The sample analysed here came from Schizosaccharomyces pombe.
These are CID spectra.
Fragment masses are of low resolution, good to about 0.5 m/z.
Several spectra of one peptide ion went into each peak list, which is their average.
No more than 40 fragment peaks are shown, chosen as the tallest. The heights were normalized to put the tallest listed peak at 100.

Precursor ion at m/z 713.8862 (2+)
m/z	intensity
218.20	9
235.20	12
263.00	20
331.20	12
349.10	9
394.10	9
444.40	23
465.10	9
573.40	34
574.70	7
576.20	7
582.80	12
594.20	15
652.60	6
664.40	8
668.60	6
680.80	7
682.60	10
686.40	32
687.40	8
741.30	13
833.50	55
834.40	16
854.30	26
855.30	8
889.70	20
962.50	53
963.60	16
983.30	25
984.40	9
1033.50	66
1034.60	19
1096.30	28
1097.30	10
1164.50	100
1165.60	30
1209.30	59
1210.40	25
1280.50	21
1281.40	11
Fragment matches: 218.20 y2 +AK, 331.20 y3 +L, 444.40 y4 +L, 573.40 y5 +E, 686.40 y6 +L, 833.50 y7 +F, 962.50 y8 +E, 1033.50 y9 +A, 1164.50 y10 +M, 582.80 y10(2+), 664.40 y11(2+) +Y, 263.00 b2 +VY, 394.10 b3 +M, 465.10 b4 +A, 594.20 b5 +E, 741.30 b6 +F, 854.30 b7 +L, 983.30 b8 +E, 1096.30 b9 +L, 1209.30 b10 +L, 1280.50 b11 +A, 668.60 y6-H2O, 576.20 b5-H2O, 235.20 a2, 687.40 y6 isotope, 834.40 y7 isotope, 855.30 b7 isotope, 963.60 y8 isotope, 984.40 b8 isotope, 1034.60 y9 isotope, 1097.30 b9 isotope, 1165.60 y10 isotope, 1210.40 b10 isotope, 1281.40 b11 isotope
Leading candidate: VYMAEFLELLAK
Chance of being right: 0.99
Also possible: none close
Modifications: none; Molecular formula: C68H107N13O18S; Intensity explained: 93%; Cleavages seen: 11 of 11